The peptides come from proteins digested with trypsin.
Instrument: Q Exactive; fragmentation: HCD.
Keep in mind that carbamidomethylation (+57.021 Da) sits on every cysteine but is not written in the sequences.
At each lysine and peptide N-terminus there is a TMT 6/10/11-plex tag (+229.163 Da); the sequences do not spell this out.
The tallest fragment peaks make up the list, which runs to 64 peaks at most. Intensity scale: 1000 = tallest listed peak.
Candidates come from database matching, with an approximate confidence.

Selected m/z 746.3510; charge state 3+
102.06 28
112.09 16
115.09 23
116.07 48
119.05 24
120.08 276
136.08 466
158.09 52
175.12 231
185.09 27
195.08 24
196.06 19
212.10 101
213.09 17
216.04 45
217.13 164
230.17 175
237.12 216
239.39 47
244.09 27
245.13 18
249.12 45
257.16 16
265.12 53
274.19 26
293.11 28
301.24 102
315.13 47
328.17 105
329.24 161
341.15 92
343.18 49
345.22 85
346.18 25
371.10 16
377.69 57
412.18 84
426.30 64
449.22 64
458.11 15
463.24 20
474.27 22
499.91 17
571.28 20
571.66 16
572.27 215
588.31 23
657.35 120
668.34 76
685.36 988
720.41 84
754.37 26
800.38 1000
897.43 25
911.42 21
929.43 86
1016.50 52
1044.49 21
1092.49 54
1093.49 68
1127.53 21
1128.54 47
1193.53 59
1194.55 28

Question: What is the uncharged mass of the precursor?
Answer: 2236.031 Da, i.e. (m/z − 1.00728) × 3.

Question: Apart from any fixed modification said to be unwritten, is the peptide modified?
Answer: Yes, list phosphorylation on Y2.

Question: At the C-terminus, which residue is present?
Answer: R, arginine.

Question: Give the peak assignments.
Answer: E immonium = 102.06 | R-NH3 immonium = 112.09 | F immonium = 120.08 | Y immonium = 136.08 | y1-NH3 = 158.09 | y1 = 175.12 | internal-DP-CO = 185.09 | internal-PN = 212.10 | internal-DP = 213.09 | Y(ph) immonium = 216.04 | internal-PF-CO = 217.13 | tag ion = 230.17 | internal-TY-CO = 237.12 | internal-NE = 244.09 | internal-PF = 245.13 | internal-FT = 249.12 | y2-NH3 = 257.16 | internal-TY = 265.12 | y2 = 274.19 | internal-YE = 293.11 | a1 = 301.24 | internal-NEA = 315.13 | internal-PFT-H2O = 328.17 | b1 = 329.24 | internal-PNE = 341.15 | y6++ = 343.18 | y3 = 345.22 | internal-PFT = 346.18 | internal-PNEA = 412.18 | y4 = 474.27 | y5-NH3 = 571.28 | b2 = 572.27 | y5 = 588.31 | a3 = 657.35 | y6-NH3 = 668.34 | b4 = 800.38 | b5 = 897.43 | y8-H2O = 911.42 | y8 = 929.43 | b6 = 1044.49 | y9 = 1092.49 | y9 13C = 1093.49 | b7-H2O = 1127.53

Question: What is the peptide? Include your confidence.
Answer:
- VY[Phospho]IDPFTYEDPNEAVR, probability 99%

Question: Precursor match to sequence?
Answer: From the calculated m/z, 746.3504, an error of +0.9 ppm follows.

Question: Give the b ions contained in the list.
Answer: b1, b2, b4, b5 and b6.